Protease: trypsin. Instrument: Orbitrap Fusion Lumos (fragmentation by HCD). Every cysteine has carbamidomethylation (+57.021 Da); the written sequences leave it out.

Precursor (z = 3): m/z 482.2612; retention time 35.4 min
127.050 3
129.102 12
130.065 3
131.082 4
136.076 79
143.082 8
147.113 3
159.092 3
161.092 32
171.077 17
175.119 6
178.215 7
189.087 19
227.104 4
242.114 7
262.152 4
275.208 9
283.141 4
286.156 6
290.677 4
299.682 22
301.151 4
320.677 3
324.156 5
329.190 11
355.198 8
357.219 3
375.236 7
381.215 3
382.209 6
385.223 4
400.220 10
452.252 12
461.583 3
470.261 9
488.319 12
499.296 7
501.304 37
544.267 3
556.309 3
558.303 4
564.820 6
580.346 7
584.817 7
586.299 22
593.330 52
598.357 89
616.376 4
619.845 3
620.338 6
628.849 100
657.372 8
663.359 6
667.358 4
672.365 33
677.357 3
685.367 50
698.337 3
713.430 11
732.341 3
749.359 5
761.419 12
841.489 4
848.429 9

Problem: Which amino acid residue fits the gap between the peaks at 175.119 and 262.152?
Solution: The difference is 87.033, which corresponds to serine (S), residue mass 87.032.

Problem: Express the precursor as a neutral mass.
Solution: (m/z − 1.00728) × 3 = 1443.762 Da.

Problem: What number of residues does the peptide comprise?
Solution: Peptide length = 13 residues.

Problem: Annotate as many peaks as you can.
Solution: 628.849 [y(11)++], 593.330 [y(10)++], 672.365 [y(12)++], 161.092 [a(2)], 189.087 [b(2)], 171.077 [b(2)-H2O], 488.319 [y(4)], 713.430 [y(6)], 375.236 [y(3)], 242.114 [b(3)-H2O], 499.296 [y(8)++], 584.817 [y(10)-NH3++], 564.820 [y(9)++], 663.359 [y(12)-H2O++], 620.338 [y(11)-NH3++], 175.119 [y(1)], 262.152 [y(2)], 841.489 [y(7)], 616.376 [y(5)], 357.219 [y(6)++], 556.309 [y(9)-NH3++], 619.845 [y(11)-H2O++], 732.341 [b(7)]

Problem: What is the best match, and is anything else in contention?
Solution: TSAGMRQPQLISR (almost certain, 99%)
Probable second peptide in the scan: GDKVWVYPPEKK, charge 3, m/z 482.60; its peaks: 147.113 [y(1)], 275.208 [y(2)], 301.151 [b(3)], 400.220 [b(4)], 501.304 [y(4)], 586.299 [b(5)], 598.357 [y(5)], 685.367 [b(6)], 761.419 [y(6)], 848.429 [b(7)]